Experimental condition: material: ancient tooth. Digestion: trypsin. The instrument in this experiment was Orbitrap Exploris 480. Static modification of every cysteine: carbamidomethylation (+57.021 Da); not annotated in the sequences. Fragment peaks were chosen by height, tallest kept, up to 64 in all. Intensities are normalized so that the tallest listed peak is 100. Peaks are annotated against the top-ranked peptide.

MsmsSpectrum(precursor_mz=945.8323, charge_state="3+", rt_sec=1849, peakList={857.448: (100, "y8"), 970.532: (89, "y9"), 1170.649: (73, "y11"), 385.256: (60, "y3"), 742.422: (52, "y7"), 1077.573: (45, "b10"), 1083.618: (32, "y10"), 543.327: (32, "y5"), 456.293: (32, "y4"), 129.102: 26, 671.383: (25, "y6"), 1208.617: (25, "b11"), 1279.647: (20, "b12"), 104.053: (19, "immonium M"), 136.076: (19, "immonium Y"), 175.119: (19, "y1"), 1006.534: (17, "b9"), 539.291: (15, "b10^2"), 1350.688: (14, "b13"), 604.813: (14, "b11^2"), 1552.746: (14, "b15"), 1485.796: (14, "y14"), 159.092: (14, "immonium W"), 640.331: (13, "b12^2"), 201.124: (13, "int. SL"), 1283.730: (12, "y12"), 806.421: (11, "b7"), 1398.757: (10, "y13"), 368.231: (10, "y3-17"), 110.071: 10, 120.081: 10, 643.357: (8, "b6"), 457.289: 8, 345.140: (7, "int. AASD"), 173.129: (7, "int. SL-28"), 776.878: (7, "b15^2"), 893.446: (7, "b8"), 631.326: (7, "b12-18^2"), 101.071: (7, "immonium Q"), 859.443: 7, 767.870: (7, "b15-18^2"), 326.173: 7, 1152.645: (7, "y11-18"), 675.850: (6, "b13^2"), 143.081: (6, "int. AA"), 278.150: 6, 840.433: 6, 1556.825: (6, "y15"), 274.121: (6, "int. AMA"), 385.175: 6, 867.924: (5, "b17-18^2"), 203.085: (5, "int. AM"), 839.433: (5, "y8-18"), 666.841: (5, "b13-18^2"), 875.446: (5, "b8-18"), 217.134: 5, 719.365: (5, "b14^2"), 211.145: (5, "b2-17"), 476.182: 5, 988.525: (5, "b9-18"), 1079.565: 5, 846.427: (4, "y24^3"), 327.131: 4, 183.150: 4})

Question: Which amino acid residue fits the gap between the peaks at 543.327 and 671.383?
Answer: The gap amounts to 128.056; the matching residue is glutamine (Q) at residue mass 128.059.

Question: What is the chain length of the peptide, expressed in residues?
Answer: Number of residues: 27.

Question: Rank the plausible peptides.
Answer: KVAGTWYSLAMAASDISLLDAQSAPLR (very high)